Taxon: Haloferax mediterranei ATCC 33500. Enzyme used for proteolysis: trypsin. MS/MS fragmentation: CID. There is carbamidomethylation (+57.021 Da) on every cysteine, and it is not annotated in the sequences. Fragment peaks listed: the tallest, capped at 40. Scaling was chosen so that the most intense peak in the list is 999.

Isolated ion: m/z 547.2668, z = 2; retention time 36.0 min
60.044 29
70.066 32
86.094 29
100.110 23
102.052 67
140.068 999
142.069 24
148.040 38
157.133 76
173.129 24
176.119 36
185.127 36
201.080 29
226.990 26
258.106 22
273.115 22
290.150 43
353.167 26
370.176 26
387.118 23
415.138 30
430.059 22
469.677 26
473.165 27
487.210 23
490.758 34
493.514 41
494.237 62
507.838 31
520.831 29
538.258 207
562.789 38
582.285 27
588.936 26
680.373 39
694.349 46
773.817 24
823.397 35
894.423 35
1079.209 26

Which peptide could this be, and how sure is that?
#1 QAAESIGFDR (0.99)

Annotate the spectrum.
60.044 (Imm-S), 86.094 (Imm-L/I), 273.115 (y2-NH3), 290.150 (y2), 487.210 (b5), 494.237 (y4), 538.258 (precursor-H2O^2), 582.285 (b6-H2O), 694.349 (y6), 823.397 (y7), 894.423 (y8)

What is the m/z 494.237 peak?
Assignment for m/z 494.237: y4, i.e. the last 4 residues (GFDR), charge 1+.

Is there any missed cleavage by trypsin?
Missed sites: 0.

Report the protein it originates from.
Circadian regulator (kaiC1, I3R3X5), residues 69 to 78.